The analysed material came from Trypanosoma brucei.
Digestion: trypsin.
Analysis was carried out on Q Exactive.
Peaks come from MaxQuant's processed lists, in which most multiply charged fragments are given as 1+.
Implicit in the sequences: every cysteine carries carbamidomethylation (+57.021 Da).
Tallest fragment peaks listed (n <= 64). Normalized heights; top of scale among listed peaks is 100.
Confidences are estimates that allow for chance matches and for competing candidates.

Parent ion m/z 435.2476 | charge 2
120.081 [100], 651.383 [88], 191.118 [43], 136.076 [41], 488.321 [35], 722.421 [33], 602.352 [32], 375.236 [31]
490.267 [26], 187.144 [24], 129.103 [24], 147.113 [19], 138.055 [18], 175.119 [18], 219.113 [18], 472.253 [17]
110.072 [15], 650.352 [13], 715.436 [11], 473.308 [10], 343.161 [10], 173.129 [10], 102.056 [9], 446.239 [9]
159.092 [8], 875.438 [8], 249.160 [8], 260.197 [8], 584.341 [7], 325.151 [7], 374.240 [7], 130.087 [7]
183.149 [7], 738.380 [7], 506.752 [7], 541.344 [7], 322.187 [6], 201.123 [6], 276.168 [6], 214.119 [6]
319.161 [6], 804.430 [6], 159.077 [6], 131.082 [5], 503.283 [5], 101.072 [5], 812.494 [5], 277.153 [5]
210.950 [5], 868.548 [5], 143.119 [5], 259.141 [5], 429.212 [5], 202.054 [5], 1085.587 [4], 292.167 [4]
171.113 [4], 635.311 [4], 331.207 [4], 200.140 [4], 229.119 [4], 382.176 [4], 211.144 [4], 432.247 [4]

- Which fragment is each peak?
  175.119 → y1 +R
276.168 → y2 +T
375.236 → y3 +V
488.321 → y4 +L
651.383 → y5 +Y
722.421 → y6 +A
219.113 → b2 +FA
382.176 → b3 +Y
259.141 → y2-NH3
191.118 → a2
173.129 → internal VT-CO
201.123 → internal VT
249.160 → internal YL-CO
277.153 → internal YL
120.081 → imm F
136.076 → imm Y

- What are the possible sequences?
  FAYLVTR (prob. 0.99)

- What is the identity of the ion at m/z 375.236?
  m/z 375.236 represents y3, namely the last 3 residues (VTR), charge 1+.

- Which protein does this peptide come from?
  EF-hand domain-containing protein (Tb03.28C22.730, Q57WB3), residues 276 to 282.